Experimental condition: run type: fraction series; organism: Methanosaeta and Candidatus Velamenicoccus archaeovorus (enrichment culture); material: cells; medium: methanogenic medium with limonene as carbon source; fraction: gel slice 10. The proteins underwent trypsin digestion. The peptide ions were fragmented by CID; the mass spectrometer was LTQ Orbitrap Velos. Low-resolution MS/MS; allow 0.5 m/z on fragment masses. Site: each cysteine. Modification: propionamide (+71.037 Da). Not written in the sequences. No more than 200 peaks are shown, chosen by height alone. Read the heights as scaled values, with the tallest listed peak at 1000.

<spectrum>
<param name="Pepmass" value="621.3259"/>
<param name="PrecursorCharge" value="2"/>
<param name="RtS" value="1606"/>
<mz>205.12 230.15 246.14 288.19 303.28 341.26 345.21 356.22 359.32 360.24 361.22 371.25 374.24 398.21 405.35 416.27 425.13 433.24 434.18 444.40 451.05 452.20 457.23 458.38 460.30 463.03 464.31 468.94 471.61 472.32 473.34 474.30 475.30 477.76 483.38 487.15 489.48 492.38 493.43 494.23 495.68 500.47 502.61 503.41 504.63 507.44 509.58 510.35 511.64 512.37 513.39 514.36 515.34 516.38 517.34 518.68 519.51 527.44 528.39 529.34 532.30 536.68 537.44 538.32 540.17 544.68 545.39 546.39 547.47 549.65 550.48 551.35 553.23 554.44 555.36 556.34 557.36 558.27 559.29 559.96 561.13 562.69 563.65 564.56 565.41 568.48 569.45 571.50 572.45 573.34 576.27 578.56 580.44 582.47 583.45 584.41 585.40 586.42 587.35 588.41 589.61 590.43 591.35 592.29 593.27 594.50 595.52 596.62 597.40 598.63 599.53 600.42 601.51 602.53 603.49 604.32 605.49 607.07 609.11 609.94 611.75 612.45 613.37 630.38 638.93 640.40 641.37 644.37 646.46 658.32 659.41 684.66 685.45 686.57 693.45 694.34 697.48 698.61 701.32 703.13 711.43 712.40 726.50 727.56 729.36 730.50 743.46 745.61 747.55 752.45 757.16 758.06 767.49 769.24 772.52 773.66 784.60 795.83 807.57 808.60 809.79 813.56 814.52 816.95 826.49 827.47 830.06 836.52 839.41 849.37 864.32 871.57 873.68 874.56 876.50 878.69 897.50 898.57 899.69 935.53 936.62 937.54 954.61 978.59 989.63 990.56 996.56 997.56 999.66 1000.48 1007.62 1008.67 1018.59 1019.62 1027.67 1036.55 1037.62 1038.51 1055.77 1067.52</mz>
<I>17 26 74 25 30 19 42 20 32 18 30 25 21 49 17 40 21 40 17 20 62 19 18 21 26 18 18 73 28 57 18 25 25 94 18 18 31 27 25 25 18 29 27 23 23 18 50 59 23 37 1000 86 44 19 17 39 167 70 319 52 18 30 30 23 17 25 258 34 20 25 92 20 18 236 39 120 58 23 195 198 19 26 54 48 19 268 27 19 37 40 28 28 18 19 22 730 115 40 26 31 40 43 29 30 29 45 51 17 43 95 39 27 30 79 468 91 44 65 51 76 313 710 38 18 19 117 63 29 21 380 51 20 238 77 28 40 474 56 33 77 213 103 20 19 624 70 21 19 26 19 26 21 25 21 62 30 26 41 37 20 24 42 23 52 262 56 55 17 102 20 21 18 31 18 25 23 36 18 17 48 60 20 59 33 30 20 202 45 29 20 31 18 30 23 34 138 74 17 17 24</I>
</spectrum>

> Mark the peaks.
246.14 [y2], 345.21 [y3], 513.39 [y5], 584.41 [y6], 697.48 [y7], 954.61 [y9], 477.76 [y9^2+], 528.39 [y10^2+], 288.19 [b3], 545.39 [b5], 658.32 [b6], 729.36 [b7], 897.50 [b9], 996.56 [b10], 1067.52 [b11], 936.62 [y9-18], 519.51 [y10-18^2+], 640.40 [b6-18], 711.43 [b7-18], 826.49 [y8 or b8], 612.45 [precursor-18^2+], 514.36 [y5 isotope], 546.39 [b5 isotope], 585.40 [y6 isotope], 659.41 [b6 isotope], 698.61 [y7 isotope], 730.50 [b7 isotope], 898.57 [b9 isotope], 997.56 [b10 isotope]

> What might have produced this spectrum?
GETQELAPAVAR
Match confidence: 99%

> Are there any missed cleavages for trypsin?
None present.

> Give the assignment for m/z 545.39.
The peak at m/z 545.39 is b5: the first 5 residues (GETQE), charge 1+.

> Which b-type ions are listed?
b3, b5, b6, b7, b9, b10 and b11.